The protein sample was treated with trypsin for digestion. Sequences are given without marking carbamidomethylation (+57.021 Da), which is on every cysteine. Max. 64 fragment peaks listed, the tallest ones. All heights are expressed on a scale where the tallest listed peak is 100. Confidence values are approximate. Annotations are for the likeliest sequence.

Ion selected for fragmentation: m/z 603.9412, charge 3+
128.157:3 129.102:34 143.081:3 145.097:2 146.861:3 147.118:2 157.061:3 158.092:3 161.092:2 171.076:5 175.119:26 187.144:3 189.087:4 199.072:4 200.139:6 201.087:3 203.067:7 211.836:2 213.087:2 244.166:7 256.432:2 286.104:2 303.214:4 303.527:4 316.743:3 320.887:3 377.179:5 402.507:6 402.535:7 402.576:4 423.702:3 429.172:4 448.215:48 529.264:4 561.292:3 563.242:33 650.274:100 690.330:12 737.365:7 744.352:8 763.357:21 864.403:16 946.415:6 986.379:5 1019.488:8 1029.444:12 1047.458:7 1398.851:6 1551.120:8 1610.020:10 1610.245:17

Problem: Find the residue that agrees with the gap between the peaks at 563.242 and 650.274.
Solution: Measured gap 87.032 versus residue mass 87.032: a match to serine (S).

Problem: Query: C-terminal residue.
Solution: R, arginine.

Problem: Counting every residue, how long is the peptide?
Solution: It has 17 residues.

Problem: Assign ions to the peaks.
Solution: 175.119 -> y1 +R, 377.179 -> y3 +SD, 448.215 -> y4 +A, 563.242 -> y5 +D, 650.274 -> y6 +S, 763.357 -> y7 +L, 864.403 -> y8 +T, 200.139 -> b2 +AK, 529.264 -> b5 +AEE, 744.352 -> b7 +SQ, 946.415 -> b9 +SD, 1047.458 -> b10 +T, 158.092 -> y1-NH3, 423.702 -> y8-H2O++, 1029.444 -> b10-H2O, 201.087 -> internal AE, 203.067 -> internal SD

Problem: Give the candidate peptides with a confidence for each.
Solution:
  AKAEESQSDTLSDASDR	99%

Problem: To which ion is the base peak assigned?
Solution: The peak at m/z 650.274 is the ion y6, which here means the last 6 residues (SDASDR), charge 1+.